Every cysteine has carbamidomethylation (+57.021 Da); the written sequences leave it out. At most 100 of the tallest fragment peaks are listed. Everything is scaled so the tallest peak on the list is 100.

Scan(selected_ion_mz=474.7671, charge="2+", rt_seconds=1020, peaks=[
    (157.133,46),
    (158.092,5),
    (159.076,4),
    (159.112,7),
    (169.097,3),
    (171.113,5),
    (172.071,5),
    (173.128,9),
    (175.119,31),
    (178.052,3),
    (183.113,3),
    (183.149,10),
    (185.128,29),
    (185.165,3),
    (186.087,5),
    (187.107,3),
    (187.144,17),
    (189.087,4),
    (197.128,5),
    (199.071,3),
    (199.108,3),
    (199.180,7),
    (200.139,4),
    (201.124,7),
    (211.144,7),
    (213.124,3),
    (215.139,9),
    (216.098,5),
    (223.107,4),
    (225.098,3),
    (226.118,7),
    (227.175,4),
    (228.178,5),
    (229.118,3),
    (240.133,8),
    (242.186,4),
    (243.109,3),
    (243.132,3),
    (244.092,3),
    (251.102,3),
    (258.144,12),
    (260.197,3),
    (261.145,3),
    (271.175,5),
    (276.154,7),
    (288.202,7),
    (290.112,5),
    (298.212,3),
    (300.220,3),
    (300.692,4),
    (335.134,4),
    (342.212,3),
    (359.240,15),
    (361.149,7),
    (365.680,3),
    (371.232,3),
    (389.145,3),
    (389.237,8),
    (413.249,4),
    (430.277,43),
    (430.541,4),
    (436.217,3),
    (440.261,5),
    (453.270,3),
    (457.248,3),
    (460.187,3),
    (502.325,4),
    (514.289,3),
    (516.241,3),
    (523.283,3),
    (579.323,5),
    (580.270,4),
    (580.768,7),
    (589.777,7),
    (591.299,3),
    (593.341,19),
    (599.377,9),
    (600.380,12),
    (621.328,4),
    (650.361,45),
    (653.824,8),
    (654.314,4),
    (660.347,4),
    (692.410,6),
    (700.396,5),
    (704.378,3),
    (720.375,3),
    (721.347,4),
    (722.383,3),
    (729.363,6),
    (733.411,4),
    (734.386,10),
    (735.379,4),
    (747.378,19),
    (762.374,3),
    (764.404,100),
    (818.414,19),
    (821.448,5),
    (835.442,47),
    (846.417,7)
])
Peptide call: LANGYAALR, probability 0.99
Mods: none; Molecular formula: C42H69N13O12; Theoretical neutral mass: 947.5189 Da; Error: +0.8 ppm; Observed mass: 947.520 Da; Stretches of unproven order: none
Ions assigned: 175.12 [y1], 288.20 [y2], 359.24 [y3], 430.28 [y4], 593.34 [y5], 650.36 [y6], 764.40 [y7], 835.44 [y8], 185.13 [b2], 158.09 [y1-NH3], 342.21 [y3-NH3], 413.25 [y4-NH3], 747.38 [y7-NH3], 818.41 [y8-NH3], 157.13 [a2], 271.18 [a3], 172.07 [int(NG)], 186.09 [int(AN)], 243.11 [int(ANG)], 335.13 [int(NGY)]

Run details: Sample: Nicotiana benthamiana. Digestion of the proteins employed trypsin. MS/MS on Q Exactive, fragmentation by HCD.